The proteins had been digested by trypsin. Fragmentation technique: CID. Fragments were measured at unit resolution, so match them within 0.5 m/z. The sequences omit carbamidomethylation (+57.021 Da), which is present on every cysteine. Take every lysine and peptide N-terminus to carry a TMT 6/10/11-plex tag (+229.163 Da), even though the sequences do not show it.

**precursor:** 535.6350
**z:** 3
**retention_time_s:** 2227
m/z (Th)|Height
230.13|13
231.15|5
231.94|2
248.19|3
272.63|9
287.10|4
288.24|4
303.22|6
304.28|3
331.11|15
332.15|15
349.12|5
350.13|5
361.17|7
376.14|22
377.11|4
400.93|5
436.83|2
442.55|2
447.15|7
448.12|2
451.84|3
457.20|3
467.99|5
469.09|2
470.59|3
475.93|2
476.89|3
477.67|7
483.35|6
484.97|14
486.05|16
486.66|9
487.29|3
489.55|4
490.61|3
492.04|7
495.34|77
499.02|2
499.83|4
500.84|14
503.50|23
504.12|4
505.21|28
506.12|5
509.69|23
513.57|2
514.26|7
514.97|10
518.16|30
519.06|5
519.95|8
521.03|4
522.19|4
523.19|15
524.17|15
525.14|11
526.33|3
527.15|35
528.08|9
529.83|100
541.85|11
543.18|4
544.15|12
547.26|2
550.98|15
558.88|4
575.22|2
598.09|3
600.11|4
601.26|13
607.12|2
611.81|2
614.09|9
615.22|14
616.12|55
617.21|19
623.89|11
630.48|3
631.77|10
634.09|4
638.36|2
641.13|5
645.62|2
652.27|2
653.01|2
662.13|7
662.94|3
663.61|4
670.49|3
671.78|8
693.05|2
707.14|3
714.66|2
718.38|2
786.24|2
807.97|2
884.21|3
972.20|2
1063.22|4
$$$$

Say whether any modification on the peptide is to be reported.
No, none to report.

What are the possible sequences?
ISSVPGNSEEK
Estimated probability: 0.99

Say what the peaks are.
{"376.14": "y1", "377.11": "y1 M+1", "486.05": "b8++ or y7-H2O++", "495.34": "y7++", "505.21": "y2", "506.12": "y2 M+1", "529.83": "p-H2O+++", "541.85": "b9-H2O++", "550.98": "b9++", "615.22": "b10++", "616.12": "b4", "617.21": "b4 M+1", "631.77": "y10++"}

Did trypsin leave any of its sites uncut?
The peptide contains none.

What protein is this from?
G protein-activated inward rectifier potassium channel 1 (Kcnj3, P63250), residues 440 to 450.

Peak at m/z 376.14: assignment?
You are looking at y1 at m/z 376.14, which corresponds to the last residue (K), charge 1+.